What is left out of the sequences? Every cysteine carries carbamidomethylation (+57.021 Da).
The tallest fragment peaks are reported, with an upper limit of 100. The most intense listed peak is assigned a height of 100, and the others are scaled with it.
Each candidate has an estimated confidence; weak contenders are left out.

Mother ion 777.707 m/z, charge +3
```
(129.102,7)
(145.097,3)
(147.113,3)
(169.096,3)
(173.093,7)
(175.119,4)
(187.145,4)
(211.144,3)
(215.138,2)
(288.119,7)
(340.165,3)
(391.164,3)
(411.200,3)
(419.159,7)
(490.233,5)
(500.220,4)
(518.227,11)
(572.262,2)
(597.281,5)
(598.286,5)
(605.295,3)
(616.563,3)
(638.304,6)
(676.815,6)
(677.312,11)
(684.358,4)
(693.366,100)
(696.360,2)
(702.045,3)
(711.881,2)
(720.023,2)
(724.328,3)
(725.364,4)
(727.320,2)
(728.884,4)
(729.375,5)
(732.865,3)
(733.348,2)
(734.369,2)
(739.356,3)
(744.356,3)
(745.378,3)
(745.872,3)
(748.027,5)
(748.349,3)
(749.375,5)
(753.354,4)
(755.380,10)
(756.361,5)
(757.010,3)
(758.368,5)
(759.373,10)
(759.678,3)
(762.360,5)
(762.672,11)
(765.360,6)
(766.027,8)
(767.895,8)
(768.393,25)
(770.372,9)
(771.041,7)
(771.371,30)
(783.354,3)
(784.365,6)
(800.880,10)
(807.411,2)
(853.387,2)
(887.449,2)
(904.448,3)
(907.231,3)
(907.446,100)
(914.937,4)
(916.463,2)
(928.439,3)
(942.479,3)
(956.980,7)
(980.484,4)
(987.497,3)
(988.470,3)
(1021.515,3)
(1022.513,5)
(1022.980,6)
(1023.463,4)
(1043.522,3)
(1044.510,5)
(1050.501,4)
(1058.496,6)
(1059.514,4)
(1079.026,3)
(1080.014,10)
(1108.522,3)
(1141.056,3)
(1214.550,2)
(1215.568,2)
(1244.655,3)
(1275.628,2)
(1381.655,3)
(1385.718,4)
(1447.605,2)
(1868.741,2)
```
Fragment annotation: 147.113 -> y1 +K, 907.446 -> y17++, 956.980 -> y18++ +V, 1080.014 -> y20++ +DM, 173.093 -> b2 +TA, 288.119 -> b3 +D, 419.159 -> b4 +M, 518.227 -> b5 +V, 129.102 -> y1-H2O, 500.220 -> b5-H2O, 145.097 -> a2, 391.164 -> a4, 490.233 -> a5
Best candidate: TADMVPNGGGGERLSFAPTYYK
Confidence: 0.60
Close rivals: none of these [0.40]
Observed mass: 2330.099 Da

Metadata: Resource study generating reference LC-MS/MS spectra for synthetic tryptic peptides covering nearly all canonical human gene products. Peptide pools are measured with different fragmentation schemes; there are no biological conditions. Experimental condition: run type: standard. Fragmentation was carried out by HCD. These are synthetic peptides, not a digest.